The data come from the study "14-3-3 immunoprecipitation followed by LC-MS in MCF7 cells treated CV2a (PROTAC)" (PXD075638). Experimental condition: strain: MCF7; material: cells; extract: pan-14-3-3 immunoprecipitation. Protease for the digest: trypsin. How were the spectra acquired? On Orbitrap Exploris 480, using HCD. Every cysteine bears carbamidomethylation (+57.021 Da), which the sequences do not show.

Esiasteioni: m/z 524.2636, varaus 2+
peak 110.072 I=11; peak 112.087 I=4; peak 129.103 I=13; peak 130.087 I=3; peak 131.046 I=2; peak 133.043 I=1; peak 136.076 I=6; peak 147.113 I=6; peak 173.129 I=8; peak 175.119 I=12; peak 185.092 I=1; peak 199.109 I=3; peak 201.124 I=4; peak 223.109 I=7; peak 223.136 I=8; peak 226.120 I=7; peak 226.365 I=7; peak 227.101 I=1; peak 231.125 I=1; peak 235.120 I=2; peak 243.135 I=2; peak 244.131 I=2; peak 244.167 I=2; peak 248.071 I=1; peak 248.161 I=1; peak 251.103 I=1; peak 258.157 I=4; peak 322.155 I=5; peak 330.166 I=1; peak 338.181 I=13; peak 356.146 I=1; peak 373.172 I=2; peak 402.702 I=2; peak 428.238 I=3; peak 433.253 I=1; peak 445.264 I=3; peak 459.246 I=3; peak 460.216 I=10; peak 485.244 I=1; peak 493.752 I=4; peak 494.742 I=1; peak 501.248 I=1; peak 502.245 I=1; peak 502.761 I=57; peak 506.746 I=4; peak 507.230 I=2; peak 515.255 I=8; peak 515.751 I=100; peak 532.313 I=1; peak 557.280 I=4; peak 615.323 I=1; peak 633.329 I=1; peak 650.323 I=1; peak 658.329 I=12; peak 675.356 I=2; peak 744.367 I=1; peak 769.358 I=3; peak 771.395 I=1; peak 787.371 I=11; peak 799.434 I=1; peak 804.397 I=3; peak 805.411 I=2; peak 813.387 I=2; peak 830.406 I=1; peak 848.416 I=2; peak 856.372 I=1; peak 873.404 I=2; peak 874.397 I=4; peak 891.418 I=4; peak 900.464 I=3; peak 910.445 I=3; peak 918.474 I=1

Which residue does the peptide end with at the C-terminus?
Arginine, i.e. R.

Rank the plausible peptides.
(+43.01)-SLETENRR
Estimated confidence: fairly confident

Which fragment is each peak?
112.09 (immonium R-NH3) | 131.05 (b1) | 175.12 (y1) | 226.12 (b2-H2O) | 243.14 (LE internal) | 244.13 (b2) | 338.18 (y5++) | 373.17 (b3) | 402.70 (y6++) | 428.24 (y3-NH3) | 445.26 (y3) | 459.25 (y7++) | 515.26 (precursor-H2O++) | 515.75 (precursor-NH3++) | 557.28 (y4-NH3) | 658.33 (y5-NH3) | 675.36 (y5) | 787.37 (y6-NH3) | 804.40 (y6) | 873.40 (b7)

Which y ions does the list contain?
y1, y3, y5, y6 and y7.